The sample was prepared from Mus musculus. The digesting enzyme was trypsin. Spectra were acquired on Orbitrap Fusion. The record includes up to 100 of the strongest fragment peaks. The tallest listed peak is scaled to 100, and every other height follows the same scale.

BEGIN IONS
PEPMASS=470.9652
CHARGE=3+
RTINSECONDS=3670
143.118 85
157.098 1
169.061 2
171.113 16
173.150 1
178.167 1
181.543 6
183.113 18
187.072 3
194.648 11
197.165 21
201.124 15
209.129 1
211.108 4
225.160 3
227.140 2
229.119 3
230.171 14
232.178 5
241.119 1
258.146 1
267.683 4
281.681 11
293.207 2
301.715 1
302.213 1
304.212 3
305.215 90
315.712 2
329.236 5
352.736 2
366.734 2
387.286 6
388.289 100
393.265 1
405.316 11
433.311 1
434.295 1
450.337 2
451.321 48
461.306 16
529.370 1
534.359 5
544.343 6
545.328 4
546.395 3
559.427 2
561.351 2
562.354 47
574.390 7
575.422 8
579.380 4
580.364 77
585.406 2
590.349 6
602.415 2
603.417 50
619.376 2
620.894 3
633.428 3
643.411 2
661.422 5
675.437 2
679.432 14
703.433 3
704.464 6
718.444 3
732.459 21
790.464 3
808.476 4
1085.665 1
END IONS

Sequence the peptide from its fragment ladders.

Neutral precursor mass: 1409.874 Da, from m/z 470.9652 at charge 3+.

y-ion ladder, read starting at the C-terminus, from H2O plus a proton (19.018):
y1 451.321: +432.303 = K(+304.21)
y2 580.364: +129.043 = E
y3 679.432: +99.068 = V
y4 808.476: +129.044 = E
Subtract the last y ion from the whole peptide (MH+): 602.41 = a stretch that the mass alone does not identify

Series: b; read from: N-terminus; start: a proton (1.007):
b2 171.113: +170.106 = a gap (could be A + V, or G + L/I, in either order)
b3 603.417: +432.304 = K(+304.21)
b4 732.459: +129.042 = E
Taking water and the last b ion from MH+ leaves 660.41 = a stretch that the mass alone does not identify

These singly charged ions give only part of the sequence: {170.106}K[TMTpro]EVEK[TMTpro].

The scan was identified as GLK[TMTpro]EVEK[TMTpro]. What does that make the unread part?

- GL: calculated 170.106, observed 170.106
Whole peptide: calculated 1409.874 Da, measured 1409.874.

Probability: 0.98
Matched peaks: 305.22 = cleaved tag; 143.12 = a_2+; 580.36 = y_2+; 603.42 = b_3+; 451.32 = y_1+; 562.35 = y_2-H2O+; 732.46 = b_4+; 171.11 = b_2+; 201.12 = internal-EV-CO; 679.43 = y_3+; 281.68 = y_2-H2O++; 575.42 = a_3+; 704.46 = a_4+; 661.42 = y_3-H2O+; 808.48 = y_4+; 211.11 = internal-EV-H2O; 546.40 = internal-LK[TMTpro]; 790.46 = y_4-H2O+; 229.12 = internal-EV; 620.89 = y_5++; 585.41 = b_3-H2O+; 293.21 = b_3-H2O++; 675.44 = internal-LK[TMTpro]E; 366.73 = b_4++; 302.21 = b_3++; 434.30 = y_1-NH3+; 433.31 = y_1-H2O+